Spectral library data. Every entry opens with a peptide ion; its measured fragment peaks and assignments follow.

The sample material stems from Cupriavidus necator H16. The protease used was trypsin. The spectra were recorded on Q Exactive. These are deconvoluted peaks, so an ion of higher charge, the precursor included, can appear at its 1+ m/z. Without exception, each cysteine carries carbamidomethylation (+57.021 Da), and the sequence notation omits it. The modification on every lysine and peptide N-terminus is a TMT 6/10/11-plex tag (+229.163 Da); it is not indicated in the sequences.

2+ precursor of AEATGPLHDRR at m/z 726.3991
107.222; 2
110.072; 10 = immonium H
112.088; 6 = immonium R-NH3
116.072; 2
119.411; 2
123.342; 2
136.076; 3
138.055; 6
155.127; 4
156.124; 2
157.110; 3 = y(1)-H2O
158.093; 5 = y(1)-NH3
167.056; 5
168.066; 3
173.151; 6
175.120; 75 = y(1)
176.117; 2
180.455; 2
185.094; 2
186.077; 3
186.154; 3
204.088; 4
205.098; 2
216.099; 2
230.171; 38 = tag ion
239.096; 5
271.189; 4
273.214; 8 = a(1)
285.843; 2
301.209; 15 = b(1)
313.210; 7 = y(2)-H2O
314.194; 6 = y(2)-NH3
331.222; 28 = y(2)
341.019; 2
354.214; 4
355.072; 3
359.029; 16
376.277; 3
391.739; 2
394.749; 2
402.257; 7 = a(2)
424.751; 2
430.251; 8 = b(2)
501.230; 3
501.288; 8 = b(3)
503.783; 3 = b(8)^2
511.780; 2 = y(9)^2
522.296; 3
532.284; 2
548.109; 2
548.789; 2
551.350; 2
558.309; 3
561.295; 2 = b(9)^2
602.336; 8 = b(4)
612.316; 2
617.332; 2
621.298; 3
627.433; 2
630.835; 3 = b(10)-NH3^2
631.328; 3
637.325; 6
647.859; 3
655.332; 3
659.356; 7 = b(5)
678.866; 4
691.384; 4
698.249; 2
700.367; 3
705.889; 2
708.389; 5
716.866; 3
717.396; 34 = precursor-H2O^2
841.497; 7 = a(7)
869.493; 6 = b(7)
877.441; 3
901.540; 4
923.636; 2
996.495; 2
1004.549; 3 = y(9)-H2O
1006.544; 6 = b(8)
1044.525; 2
1121.578; 26 = b(9)
1123.559; 3
1140.570; 7
1235.651; 6
1236.638; 8
1242.827; 3
1249.684; 2 = a(10)
1262.619; 3
1277.671; 10
1277.680; 17 = b(10)
1279.648; 11
1295.696; 42
1373.742; 10
1388.757; 8
1391.762; 34
1416.757; 13
1434.775; 53
1451.804; 100 = precursor
Match confidence: 99%